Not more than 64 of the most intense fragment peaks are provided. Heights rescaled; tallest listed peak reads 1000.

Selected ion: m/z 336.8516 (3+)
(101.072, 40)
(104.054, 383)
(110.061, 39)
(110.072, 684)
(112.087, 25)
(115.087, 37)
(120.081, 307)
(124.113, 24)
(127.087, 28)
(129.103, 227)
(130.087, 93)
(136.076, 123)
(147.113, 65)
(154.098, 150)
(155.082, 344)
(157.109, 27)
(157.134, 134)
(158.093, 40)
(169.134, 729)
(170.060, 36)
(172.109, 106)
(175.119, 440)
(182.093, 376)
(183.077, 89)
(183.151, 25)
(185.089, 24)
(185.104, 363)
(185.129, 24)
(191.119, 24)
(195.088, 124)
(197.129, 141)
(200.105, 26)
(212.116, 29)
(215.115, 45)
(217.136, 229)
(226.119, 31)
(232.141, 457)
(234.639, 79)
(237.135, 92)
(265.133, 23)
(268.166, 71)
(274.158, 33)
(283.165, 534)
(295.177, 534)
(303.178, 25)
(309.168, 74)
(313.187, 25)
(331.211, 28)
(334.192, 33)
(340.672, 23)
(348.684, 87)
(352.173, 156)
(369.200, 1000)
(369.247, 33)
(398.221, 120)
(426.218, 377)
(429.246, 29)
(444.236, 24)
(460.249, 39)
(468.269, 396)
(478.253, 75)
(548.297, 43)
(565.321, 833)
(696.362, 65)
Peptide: QAIMPVHGR, probability 99%
Modifications: none | Chemical formula: C43H73N15O11S | Monoisotopic mass: 1007.5335 Da | Intensity explained: 77% | Backbone bonds with an ion: 7 of 8 | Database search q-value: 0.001 | Species: Neurospora crassa | Residues whose order the peaks leave open: Q1-A2
Peak identities: 175.119 y1; 232.141 y2; 369.200 y3; 185.104 y3++; 468.269 y4; 234.639 y4++; 565.321 y5; 283.165 y5++; 696.362 y6; 348.684 y6++; 200.105 b2; 313.187 b3; 157.109 y1-H2O; 158.093 y1-NH3; 215.115 y2-NH3; 352.173 y3-NH3; 548.297 y5-NH3; 182.093 b2-H2O; 183.077 b2-NH3; 295.177 b3-H2O; 426.218 b4-H2O; 101.072 a1; 172.109 a2; 157.134 int. AI-CO; 169.134 int. PV-CO; 185.129 int. AI; 195.088 int. HG; 197.129 int. PV; 237.135 int. VH; 104.054 imm. M; 110.072 imm. H; 112.087 imm. R-NH3

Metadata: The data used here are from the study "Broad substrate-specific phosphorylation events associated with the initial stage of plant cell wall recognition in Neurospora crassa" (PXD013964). Source species: Neurospora crassa. Experimental condition: strain: FGSC 2489; genotype: wild type; medium: Vogel's salts, pre-grown on 2% sucrose; treatment: cellobiose; dose: 0.5%; time: 2 minute. The digestion used trypsin. The mass spectrometer used for acquisition was Q Exactive.